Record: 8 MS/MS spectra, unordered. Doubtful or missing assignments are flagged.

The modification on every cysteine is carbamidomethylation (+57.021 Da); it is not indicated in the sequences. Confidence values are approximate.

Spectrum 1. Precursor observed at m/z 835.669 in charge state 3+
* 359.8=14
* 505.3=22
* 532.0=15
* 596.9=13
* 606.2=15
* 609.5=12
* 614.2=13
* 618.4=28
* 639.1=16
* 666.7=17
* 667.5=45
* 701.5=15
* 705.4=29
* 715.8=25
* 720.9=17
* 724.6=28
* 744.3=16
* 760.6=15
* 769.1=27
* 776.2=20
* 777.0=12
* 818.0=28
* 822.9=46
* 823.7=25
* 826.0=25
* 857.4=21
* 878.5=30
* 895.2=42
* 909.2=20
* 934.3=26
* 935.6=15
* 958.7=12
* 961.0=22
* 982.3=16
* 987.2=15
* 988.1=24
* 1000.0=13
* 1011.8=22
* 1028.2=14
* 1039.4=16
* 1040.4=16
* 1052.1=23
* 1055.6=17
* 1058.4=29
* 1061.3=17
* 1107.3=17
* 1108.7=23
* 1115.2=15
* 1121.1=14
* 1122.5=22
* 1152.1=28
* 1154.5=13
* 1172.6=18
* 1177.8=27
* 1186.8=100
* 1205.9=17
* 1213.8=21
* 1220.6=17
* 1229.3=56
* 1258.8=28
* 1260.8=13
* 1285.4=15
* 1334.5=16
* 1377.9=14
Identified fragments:
895.2  y8
1058.4  y9
1115.2  y10
1285.4  y12
1107.3  b14
1220.6  b15
667.5  b16++
724.6  b18++
935.6  b22++
1000.0  b23++
1186.8  b26++
606.2  b7-H2O
505.3  b14-H3PO4++
618.4  b16-H3PO4++
1055.6  b24-H2O++
Candidate: S[Phospho]PSGGSAAGGGLAGLLGGYGSDEEDED - 70%; else SPS[Phospho]GGSAAGGGLAGLLGGYGSDEEDED - 10%; else SPSGGS[Phospho]AAGGGLAGLLGGYGSDEEDED - 10%
Measured neutral mass: 2503.985 Da

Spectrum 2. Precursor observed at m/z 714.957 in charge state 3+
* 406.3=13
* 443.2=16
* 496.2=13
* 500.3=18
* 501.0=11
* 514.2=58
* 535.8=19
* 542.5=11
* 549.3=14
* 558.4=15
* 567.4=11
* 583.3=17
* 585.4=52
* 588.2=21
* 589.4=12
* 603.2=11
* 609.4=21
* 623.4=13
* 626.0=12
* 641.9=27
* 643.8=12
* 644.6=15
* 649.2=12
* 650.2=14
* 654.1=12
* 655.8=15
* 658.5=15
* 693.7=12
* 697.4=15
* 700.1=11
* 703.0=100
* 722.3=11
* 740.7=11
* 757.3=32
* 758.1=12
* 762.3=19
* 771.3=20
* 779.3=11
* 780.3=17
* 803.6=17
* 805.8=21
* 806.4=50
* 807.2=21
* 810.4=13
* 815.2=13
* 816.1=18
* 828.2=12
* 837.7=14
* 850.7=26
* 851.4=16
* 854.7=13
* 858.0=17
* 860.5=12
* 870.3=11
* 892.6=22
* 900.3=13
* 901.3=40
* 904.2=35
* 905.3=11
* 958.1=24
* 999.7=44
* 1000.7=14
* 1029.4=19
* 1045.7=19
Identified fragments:
443.2  y3
514.2  y4
585.4  y5
757.3  y7
1029.4  b10
901.3  b19++
496.2  y4-H2O
588.2  y6-H3PO4
810.4  y8-H2O
609.4  b13-H3PO4++
806.4  b17-H2O++
658.5  b13++ or y14-H3PO4++
Candidate: S[Phospho]DTGSTTDLASQAAATAATS[Phospho]R - 35%; else SDTGS[Phospho]TTDLASQAAATAATS[Phospho]R - 15%; else SDTGSTT[Phospho]DLASQAAATAATS[Phospho]R - 10%; else S[Phospho]DTGSTTDLASQAAATAAT[Phospho]SR - 10%
Measured neutral mass: 2141.849 Da

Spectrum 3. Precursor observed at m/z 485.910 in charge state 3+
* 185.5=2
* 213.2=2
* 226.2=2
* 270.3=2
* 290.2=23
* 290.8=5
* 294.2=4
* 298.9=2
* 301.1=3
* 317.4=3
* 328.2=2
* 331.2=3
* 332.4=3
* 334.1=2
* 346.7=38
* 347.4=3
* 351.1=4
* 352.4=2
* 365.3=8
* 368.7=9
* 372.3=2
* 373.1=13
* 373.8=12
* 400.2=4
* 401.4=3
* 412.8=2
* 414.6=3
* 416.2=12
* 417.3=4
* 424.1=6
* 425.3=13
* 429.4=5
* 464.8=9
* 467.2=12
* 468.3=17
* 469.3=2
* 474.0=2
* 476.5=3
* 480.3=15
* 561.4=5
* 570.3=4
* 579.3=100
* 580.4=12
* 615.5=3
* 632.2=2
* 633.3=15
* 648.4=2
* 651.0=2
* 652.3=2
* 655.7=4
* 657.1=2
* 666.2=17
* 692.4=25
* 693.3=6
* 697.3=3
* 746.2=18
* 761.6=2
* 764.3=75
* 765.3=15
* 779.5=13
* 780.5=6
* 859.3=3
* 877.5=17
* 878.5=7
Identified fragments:
294.2  y2
365.3  y3
480.3  y4
579.3  y5
290.2  y5++
692.4  y6
346.7  y6++
764.3  b7
877.5  b8
633.3  b6-H2O
373.8  b7-H2O++
779.5  b8-H3PO4
580.4  y5 isotope
693.3  y6 isotope
765.3  b7 isotope
780.5  b8-H3PO4 isotope
878.5  b8 isotope
Candidate: APS[Phospho]ITTLIVDAM[Oxidation]K - 55%; else APSIT[Phospho]TLIVDAM[Oxidation]K - 45%
Measured neutral mass: 1454.708 Da

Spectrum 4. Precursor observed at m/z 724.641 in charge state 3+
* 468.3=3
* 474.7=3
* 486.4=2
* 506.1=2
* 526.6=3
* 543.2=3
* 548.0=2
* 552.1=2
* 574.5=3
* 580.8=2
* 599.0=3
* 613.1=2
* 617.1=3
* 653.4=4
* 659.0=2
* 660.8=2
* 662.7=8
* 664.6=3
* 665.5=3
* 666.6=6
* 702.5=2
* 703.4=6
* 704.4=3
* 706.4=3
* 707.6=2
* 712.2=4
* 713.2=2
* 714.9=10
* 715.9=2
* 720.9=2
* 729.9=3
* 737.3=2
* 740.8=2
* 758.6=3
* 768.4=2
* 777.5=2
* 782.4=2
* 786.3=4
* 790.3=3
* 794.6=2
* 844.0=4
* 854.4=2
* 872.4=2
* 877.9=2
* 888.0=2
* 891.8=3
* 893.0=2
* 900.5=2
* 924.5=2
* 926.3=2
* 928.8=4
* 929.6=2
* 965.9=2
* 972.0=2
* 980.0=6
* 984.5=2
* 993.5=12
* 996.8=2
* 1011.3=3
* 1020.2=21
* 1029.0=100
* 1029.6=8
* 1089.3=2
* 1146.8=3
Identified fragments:
580.8  b10++
729.9  b13++
786.3  b14++
844.0  b15++
872.4  b16++
993.5  b18++
1029.0  b19++
617.1  b12-H3PO4++
980.0  b19-H3PO4++
1020.2  b19-H2O++
Candidate: TM[Oxidation]RTM[Oxidation]DS[Phospho]PAGGLQLDGNQAP - 95%
Backbone bonds with an ion: 7 of 19
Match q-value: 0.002
Measured neutral mass: 2170.901 Da

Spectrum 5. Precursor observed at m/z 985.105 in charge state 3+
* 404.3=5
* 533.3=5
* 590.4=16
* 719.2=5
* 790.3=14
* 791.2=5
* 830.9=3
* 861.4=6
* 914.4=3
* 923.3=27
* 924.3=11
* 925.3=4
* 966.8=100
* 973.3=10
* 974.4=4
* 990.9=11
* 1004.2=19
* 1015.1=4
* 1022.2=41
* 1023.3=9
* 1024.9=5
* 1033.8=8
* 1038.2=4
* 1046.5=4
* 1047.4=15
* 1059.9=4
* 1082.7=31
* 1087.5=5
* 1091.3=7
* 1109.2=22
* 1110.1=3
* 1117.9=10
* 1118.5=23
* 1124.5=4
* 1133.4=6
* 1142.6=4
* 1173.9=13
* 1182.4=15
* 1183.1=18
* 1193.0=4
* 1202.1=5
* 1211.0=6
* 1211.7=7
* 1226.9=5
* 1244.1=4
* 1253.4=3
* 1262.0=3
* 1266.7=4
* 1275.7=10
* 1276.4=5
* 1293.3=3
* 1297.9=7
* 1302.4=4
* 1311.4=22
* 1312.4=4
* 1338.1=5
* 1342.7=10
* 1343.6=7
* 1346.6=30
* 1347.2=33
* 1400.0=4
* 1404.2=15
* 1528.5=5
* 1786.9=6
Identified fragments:
404.3  y4
533.3  y5
590.4  y6
719.2  y7
790.3  y8
861.4  y9
1087.5  y11
830.9  y16++
966.8  y19++
1022.2  b9
1109.2  b10
1293.3  b12
990.9  b18++
1047.4  b19++
1082.7  b20++
1117.9  b21++
1211.0  b23++
1275.7  b24++
1346.6  b26++
1404.2  b27++
1004.2  b9-H2O
1091.3  b10-H2O
1133.4  b22-H3PO4++
1202.1  b23-H2O++
1266.7  b24-H2O++
1262.0  b25-H3PO4++
923.3  y18++ or a8
1173.9  b22-H2O++ or b22-NH3++
1182.4  b22++ or y12-H2O
1311.4  b25++ or y13-H2O
791.2  y8 isotope
1023.3  b9 isotope
1110.1  b10 isotope
Candidate: TS[Phospho]LTS[Phospho]VDSASPSPAYELLLAAEGEAADK - 25%; else TSLT[Phospho]S[Phospho]VDSASPSPAYELLLAAEGEAADK - 15%; else TS[Phospho]LT[Phospho]SVDSASPSPAYELLLAAEGEAADK - 10%; else TS[Phospho]LTSVDS[Phospho]ASPSPAYELLLAAEGEAADK - 5%
Measured neutral mass: 2952.293 Da

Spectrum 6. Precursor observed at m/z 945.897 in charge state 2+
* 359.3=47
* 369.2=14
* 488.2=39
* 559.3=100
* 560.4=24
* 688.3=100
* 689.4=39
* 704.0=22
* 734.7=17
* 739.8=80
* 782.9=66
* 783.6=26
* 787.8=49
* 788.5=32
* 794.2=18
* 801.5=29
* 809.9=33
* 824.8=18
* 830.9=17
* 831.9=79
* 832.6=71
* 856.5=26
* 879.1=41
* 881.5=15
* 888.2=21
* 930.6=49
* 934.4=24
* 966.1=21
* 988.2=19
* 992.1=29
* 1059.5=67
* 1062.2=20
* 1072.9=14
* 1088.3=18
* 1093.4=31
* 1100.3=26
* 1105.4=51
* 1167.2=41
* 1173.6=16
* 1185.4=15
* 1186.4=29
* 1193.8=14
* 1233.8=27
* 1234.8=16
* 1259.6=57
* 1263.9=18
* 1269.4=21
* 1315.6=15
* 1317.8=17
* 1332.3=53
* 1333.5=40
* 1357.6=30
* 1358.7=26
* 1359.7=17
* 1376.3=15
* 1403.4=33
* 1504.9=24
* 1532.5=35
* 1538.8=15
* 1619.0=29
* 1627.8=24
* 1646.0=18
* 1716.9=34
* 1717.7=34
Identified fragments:
359.3  y3
488.2  y4
559.3  y5
688.3  y6
801.5  y7
930.6  y8
1059.5  y9
1357.6  y11
788.5  y13++
831.9  y14++
1332.3  b11
1403.4  b12
1532.5  b13
1716.9  b15
1173.6  y10-NH3
1259.6  y11-H3PO4
704.0  y12-H3PO4++
782.9  y14-H3PO4++
369.2  b4-H2O
1105.4  b10-H3PO4
1185.4  b10-H2O
560.4  y5 isotope
689.4  y6 isotope
1358.7  y11 isotope
1717.7  b15 isotope
Candidate: DLSAM[Oxidation]S[Phospho]MEELEAELAR - 95%
Backbone bonds with an ion: 11 of 15
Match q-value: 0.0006
Measured neutral mass: 1889.779 Da

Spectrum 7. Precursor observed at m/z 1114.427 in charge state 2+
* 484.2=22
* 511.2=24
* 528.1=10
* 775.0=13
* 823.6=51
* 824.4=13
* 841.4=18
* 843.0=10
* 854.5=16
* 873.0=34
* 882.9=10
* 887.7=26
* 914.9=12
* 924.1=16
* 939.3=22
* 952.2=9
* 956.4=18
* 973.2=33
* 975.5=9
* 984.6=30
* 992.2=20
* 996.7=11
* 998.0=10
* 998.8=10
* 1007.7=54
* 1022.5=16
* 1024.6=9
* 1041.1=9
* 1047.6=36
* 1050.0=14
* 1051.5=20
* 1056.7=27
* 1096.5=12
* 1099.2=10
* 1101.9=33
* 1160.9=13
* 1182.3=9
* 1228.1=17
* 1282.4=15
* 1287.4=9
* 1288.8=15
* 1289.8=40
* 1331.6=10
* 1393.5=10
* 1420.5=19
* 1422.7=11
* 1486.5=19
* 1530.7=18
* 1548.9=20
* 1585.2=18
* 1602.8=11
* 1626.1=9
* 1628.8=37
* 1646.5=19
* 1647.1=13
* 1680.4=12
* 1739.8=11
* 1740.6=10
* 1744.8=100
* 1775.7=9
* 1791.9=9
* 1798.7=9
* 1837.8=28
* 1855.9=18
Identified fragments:
939.3  y8
1282.4  y11
1744.8  y15
873.0  y15++
973.2  y17++
484.2  b5
1289.8  b12
841.4  y8-H3PO4
1051.5  y9-NH3
1331.6  y12-H3PO4
1775.7  y16-H3PO4
924.1  y17-H3PO4++
1855.9  b17-H3PO4
Candidate: SPVAEPFAM[Oxidation]DVES[Phospho]QSS[Phospho]DGAK - 40%; else SPVAEPFAM[Oxidation]DVES[Phospho]QS[Phospho]SDGAK - 30%; else SPVAEPFAM[Oxidation]DVESQS[Phospho]S[Phospho]DGAK - 25%
Measured neutral mass: 2226.839 Da

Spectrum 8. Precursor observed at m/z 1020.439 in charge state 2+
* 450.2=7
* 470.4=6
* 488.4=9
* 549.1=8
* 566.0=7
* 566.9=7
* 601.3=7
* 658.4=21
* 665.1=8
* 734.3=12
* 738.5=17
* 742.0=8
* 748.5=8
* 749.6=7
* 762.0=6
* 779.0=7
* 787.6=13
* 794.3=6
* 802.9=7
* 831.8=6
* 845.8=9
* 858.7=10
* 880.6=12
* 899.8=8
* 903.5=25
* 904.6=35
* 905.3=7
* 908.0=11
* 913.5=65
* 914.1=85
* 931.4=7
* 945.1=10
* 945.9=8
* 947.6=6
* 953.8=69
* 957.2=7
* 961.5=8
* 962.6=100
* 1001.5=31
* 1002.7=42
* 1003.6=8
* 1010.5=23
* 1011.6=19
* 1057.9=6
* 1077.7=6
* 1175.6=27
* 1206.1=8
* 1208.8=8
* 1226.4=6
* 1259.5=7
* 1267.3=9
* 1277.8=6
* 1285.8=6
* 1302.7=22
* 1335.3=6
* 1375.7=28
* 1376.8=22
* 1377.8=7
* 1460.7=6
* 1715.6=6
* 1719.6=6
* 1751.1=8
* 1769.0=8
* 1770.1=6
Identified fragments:
1175.6  y10
1375.7  y12
845.8  y15++
566.0  b5
665.1  b6
450.2  y4-H3PO4
1077.7  y10-H3PO4
1277.8  y12-H3PO4
880.6  y16-H3PO4++
549.1  b5-NH3
1208.8  b12-H3PO4
734.3  y6 or b7-H2O
Candidate: [Gln->pyro-Glu]-QAS[Phospho]SEVSLRPTSSVFS[Phospho]SK - 30%; else [Gln->pyro-Glu]-QAS[Phospho]SEVSLRPTSS[Phospho]VFSSK - 20%; else [Gln->pyro-Glu]-QAS[Phospho]SEVSLRPTSSVFSS[Phospho]K - 20%; else [Gln->pyro-Glu]-QAS[Phospho]SEVSLRPTS[Phospho]SVFSSK - 10%
Measured neutral mass: 2038.863 Da

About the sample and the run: Cleaved with trypsin. The data come from LTQ Orbitrap. Fragment tolerance: 0.5 m/z.